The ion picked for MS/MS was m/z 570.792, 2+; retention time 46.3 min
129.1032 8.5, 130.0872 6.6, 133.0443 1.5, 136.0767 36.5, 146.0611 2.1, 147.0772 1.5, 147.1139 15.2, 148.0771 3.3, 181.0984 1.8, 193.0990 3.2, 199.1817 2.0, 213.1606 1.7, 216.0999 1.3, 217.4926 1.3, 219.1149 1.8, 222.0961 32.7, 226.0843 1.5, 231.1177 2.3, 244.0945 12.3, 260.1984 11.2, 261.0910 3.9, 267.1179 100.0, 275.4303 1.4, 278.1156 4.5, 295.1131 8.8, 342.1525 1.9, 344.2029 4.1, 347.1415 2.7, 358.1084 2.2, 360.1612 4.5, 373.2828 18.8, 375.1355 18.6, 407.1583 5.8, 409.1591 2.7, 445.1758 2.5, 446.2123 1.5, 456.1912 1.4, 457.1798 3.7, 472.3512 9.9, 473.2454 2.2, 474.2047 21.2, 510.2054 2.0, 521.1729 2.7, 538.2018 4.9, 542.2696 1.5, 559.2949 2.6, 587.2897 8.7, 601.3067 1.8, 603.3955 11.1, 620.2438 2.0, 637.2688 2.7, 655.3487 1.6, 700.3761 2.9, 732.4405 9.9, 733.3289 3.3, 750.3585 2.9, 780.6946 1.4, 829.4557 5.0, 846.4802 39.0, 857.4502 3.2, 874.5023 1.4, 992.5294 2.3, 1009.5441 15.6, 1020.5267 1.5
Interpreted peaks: y1-18 129.1032 | y1-17 130.0872 | Y immonium 136.0767 | y1 147.1139 | int VL 213.1606 | int NE-28 216.0999 | int NE-18 226.0843 | int MV 231.1177 | int NE 244.0945 | y2 260.1984 | int EM 261.0910 | a2 267.1179 | int YN 278.1156 | b2 295.1131 | int EMV-18 342.1525 | int MVL 344.2029 | int EMV 360.1612 | y3 373.2828 | int NEM 375.1355 | int YNE 407.1583 | b3 409.1591 | y4 472.3512 | int EMVL 473.2454 | int NEMV 474.2047 | a4 510.2054 | b4-17 521.1729 | b4 538.2018 | y5 603.3955 | y6 732.4405 | y7-17 829.4557 | y7 846.4802 | y8-17 992.5294 | y8 1009.5441
Rank 1: MYNEMVLLK
Confidence in the match: near certain, 99%
Modified residues: none
Molecular formula: C51H85N11O14S2
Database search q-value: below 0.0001
Source protein: (E3-independent) E2 ubiquitin-conjugating enzyme (LOC113508721, A0A7E5X590)
Position in protein: 1229-1237
Taxon: Trichoplusia ni
Precursor neutral mass: 1139.569 Da
Order taken from the database: none

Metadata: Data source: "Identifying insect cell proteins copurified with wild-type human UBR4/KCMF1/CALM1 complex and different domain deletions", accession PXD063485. The sample under study is from Trichoplusia ni. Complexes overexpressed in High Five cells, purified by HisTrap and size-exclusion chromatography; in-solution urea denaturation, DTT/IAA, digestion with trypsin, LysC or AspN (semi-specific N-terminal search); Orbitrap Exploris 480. Protease for the digest: trypsin. For these measurements the instrument was Orbitrap Exploris 480 and fragmentation was done by HCD.